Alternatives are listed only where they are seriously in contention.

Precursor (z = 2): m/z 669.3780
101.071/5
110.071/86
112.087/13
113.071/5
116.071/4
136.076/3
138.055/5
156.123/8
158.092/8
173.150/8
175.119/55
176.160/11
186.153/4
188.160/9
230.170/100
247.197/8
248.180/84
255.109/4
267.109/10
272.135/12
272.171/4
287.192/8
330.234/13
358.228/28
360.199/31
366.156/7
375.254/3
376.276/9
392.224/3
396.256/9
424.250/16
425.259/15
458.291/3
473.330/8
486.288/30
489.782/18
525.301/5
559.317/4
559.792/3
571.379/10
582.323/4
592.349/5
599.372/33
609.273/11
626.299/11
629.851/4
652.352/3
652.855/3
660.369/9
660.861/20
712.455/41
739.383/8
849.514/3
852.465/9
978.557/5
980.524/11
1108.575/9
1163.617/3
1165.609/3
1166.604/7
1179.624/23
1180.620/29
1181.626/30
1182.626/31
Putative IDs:
1) (tmt)-QQLIHEANR (confidence 99%)
Modifications: a TMT 6/10/11-plex tag on the N-terminus
Monoisotopic mass: 1336.7414 Da
Error: +0.0 ppm
Taxon: Oreochromis niloticus
Order not fixed by the main ion series: none
Matched peaks:
175.12  y1
360.20  y3
626.30  y5
739.38  y6
852.47  y7
980.52  y8
358.23  b1
486.29  b2
599.37  b3
712.46  b4
849.51  b5
425.26  b5^2
978.56  b6
489.78  b6^2
525.30  b7^2
582.32  b8^2
158.09  y1-NH3
272.14  y2-NH3
609.27  y5-NH3
330.23  a1
458.29  a2
571.38  a3
660.37  p-H2O^2
660.86  p-NH3^2
267.11  internal HE
101.07  Imm-Q
110.07  Imm-H
112.09  Imm-R-NH3
230.17  intact tag

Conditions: The sample under study is from Oreochromis niloticus niloticus. Sample conditions: fraction: 10. For digestion, trypsin was used. The mass spectrometer used was Q Exactive, with HCD as the fragmentation method.